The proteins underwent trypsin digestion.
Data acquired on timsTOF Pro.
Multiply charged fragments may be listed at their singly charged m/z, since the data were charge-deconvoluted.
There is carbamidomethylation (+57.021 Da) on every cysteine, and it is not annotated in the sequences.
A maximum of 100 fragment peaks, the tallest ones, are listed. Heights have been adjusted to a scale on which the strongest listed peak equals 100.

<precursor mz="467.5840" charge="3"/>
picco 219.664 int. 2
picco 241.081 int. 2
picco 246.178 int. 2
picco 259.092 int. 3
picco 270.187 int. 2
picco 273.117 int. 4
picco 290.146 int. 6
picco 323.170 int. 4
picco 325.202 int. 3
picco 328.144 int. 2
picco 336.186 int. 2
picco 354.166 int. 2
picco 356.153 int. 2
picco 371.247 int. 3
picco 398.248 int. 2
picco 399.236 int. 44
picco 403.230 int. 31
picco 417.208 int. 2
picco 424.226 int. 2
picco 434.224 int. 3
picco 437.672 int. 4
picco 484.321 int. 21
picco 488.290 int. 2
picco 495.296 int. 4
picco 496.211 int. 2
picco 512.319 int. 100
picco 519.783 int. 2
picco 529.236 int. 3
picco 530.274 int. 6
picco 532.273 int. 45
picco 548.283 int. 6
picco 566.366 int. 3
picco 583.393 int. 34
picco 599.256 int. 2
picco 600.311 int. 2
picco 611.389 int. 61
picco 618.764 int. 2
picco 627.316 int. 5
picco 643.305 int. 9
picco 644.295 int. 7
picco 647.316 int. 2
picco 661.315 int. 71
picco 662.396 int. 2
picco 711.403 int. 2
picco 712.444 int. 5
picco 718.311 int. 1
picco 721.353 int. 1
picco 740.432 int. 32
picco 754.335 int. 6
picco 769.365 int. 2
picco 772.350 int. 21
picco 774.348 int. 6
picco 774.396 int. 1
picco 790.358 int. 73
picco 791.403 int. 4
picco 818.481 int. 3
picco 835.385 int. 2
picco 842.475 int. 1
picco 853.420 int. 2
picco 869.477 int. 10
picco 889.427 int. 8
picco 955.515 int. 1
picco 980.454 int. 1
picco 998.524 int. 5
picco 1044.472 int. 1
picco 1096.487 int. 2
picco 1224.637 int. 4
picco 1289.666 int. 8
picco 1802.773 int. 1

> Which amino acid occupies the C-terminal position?
The residue is arginine (R).

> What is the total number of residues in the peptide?
Residue count: 11.

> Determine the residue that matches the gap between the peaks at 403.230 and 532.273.
Gap of 129.043 observed, consistent with residue mass 129.043 for glutamate (E).

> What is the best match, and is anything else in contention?
RIQ(deam)LVEEELDR (confidence 0.98)

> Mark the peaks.
241.081 = internal-EE-H2O; 259.092 = internal-EE; 273.117 = y2-NH3; 290.146 = y2; 399.236 = b3; 403.230 = y3; 484.321 = a4; 495.296 = b4-NH3; 512.319 = b4; 532.273 = y4; 583.393 = a5; 611.389 = b5; 643.305 = y5-H2O; 644.295 = y5-NH3; 661.315 = y5; 740.432 = b6; 772.350 = y6-H2O; 790.358 = y6; 869.477 = b7; 889.427 = y7; 998.524 = b8

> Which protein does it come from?
Tropomyosin beta chain (TPM2, P07951), residues 91 to 101; it is shared, with other genes numbering 3.

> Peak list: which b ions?
b3, b4, b5, b6, b7 and b8.

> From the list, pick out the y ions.
y2, y3, y4, y5, y6 and y7.

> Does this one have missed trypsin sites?
Missed cleavage count: 1; located after R1.